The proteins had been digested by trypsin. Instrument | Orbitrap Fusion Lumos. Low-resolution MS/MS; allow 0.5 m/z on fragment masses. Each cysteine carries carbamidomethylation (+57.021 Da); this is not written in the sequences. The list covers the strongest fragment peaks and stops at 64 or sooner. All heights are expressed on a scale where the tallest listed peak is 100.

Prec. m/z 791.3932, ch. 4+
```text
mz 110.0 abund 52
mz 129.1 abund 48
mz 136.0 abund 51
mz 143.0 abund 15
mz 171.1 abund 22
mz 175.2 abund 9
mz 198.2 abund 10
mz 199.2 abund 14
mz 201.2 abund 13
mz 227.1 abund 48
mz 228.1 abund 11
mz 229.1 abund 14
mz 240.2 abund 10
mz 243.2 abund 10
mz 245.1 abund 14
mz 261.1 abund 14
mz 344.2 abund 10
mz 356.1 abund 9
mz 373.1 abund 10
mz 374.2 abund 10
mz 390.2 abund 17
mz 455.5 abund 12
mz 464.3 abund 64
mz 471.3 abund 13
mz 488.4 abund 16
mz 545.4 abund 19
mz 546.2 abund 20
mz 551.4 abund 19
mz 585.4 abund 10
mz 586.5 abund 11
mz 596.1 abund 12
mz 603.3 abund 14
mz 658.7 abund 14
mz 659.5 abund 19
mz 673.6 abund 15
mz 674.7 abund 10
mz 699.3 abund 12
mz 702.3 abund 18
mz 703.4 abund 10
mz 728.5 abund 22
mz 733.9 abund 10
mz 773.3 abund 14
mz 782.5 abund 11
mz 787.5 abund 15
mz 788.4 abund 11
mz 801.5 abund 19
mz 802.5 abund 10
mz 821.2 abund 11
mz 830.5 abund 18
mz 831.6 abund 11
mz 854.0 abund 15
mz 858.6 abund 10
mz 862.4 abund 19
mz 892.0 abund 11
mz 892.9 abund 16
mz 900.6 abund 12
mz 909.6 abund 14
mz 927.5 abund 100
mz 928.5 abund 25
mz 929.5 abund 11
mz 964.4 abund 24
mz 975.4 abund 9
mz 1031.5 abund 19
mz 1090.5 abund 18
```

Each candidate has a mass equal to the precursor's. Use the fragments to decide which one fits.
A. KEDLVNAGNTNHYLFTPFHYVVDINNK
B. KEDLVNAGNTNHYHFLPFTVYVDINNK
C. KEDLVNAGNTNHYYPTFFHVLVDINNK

A, which is KEDLVNAGNTNHYLFTPFHYVVDINNK. Matching the b and y ions to the spectrum gives 25 for A, 19 for B and 19 for C.

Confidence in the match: confident
Peak annotations:
110.0 → H immonium
129.1 → y1-H2O
136.0 → Y immonium
240.2 → b2-H2O
261.1 → y2
356.1 → b3-NH3
373.1 → b3
471.3 → b9²⁺ or y4-NH3
488.4 → y4
551.4 → y9²⁺
585.4 → b5
603.3 → y5
673.6 → y11²⁺
699.3 → b6
702.3 → y6
703.4 → y6+i
801.5 → y7
802.5 → y7+i
854.0 → y14²⁺
909.6 → b16²⁺
964.4 → y8
1031.5 → b18²⁺